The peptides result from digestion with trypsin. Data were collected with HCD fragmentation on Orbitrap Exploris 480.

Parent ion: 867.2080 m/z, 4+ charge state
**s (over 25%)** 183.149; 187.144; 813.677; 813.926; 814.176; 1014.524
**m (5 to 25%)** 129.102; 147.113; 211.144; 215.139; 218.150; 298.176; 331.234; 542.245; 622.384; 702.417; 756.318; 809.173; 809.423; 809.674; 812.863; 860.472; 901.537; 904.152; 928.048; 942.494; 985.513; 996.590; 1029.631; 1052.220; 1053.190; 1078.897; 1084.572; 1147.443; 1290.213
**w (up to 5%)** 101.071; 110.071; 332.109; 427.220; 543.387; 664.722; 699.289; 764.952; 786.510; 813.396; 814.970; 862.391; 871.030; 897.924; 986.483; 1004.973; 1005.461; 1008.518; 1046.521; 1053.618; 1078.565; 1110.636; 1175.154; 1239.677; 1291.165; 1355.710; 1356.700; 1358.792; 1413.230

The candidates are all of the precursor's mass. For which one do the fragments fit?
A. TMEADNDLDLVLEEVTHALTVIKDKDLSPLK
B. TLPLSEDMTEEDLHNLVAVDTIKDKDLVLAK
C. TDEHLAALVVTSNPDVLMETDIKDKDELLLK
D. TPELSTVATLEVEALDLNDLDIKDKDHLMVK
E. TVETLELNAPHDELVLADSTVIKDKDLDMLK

Answer: B

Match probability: 0.99
Peak assignments: 813.926 [y29^4 M+1], 814.176 [y29^4 M+2], 187.144 [a2], 813.677 [y29^4], 1014.524 [y27^3], 1084.572 [y29^3], 215.139 [b2], 1052.220 [y28^3], 928.048 [y17^2], 129.102 [y1-H2O], 942.494 [y25^3], 996.590 [y18^2], 542.245 [int. PLSED], 218.150 [y2], 298.176 [int. PLS], 985.513 [y26^3], 622.384 [y11^2], 1029.631 [y9], 901.537 [y8], 1290.213 [y23^2], 147.113 [y1], 904.152 [y24^3], 331.234 [y3], 702.417 [y19^3], 860.472 [y23^3], 110.071 [imm H], 543.387 [y5], 332.109 [int. SED], 1239.677 [y22^2], 1110.636 [y20^2], 1413.230 [y25^2], 1175.154 [y21^2], 764.952 [y14^2], 427.220 [int. PLSE], 664.722 [y18^3], 871.030 [y16^2], 786.510 [y7], 1004.973 [b18^2], 1355.710 [y24^2], 1358.792 [y12]